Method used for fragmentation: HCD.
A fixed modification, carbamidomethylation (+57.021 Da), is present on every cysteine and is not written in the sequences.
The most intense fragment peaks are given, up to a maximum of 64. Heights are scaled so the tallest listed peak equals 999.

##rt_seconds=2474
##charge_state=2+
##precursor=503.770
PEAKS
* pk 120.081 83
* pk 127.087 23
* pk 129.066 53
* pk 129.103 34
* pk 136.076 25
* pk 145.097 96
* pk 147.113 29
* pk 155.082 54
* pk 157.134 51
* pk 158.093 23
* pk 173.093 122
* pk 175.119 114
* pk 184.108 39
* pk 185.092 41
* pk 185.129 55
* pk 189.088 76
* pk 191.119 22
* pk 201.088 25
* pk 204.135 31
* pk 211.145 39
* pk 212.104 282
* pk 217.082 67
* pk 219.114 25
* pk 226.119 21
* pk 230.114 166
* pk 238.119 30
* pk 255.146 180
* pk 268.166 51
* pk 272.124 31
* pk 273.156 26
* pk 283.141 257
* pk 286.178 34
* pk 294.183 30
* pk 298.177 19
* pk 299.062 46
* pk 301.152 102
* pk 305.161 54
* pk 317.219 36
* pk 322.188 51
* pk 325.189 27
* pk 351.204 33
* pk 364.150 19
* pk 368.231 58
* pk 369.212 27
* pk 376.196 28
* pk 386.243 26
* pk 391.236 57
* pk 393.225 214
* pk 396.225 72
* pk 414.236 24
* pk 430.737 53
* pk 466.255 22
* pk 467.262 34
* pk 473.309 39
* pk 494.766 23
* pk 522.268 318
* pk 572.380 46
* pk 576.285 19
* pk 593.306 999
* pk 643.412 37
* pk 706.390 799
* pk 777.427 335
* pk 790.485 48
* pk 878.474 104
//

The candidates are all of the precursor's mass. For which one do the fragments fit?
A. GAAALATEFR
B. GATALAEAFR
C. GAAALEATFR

B.

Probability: 0.99
Ion assignments: imm. F 120.081 | b2 129.066 | AT-CO internal 145.097 | AT-H2O internal 155.082 | AL-CO internal 157.134 | y1-NH3 158.093 | AT internal 173.093 | y1 175.119 | AL internal 185.129 | AF-CO internal 191.119 | AE internal 201.088 | b3-H2O 212.104 | AF internal 219.114 | b3 230.114 | TAL-H2O internal 268.166 | AEA internal 272.124 | a4 273.156 | b4-H2O 283.141 | TAL internal 286.178 | b4 301.152 | y2-NH3 305.161 | y2 322.188 | y3-NH3 376.196 | a5 386.243 | y3 393.225 | b5-H2O 396.225 | b5 414.236 | y8-H2O(2+) 430.737 | y9-H2O(2+) 466.255 | b6-H2O 467.262 | prec-H2O(2+) 494.766 | y4 522.268 | y5-NH3 576.285 | y5 593.306 | y6 706.390 | y7 777.427 | y8 878.474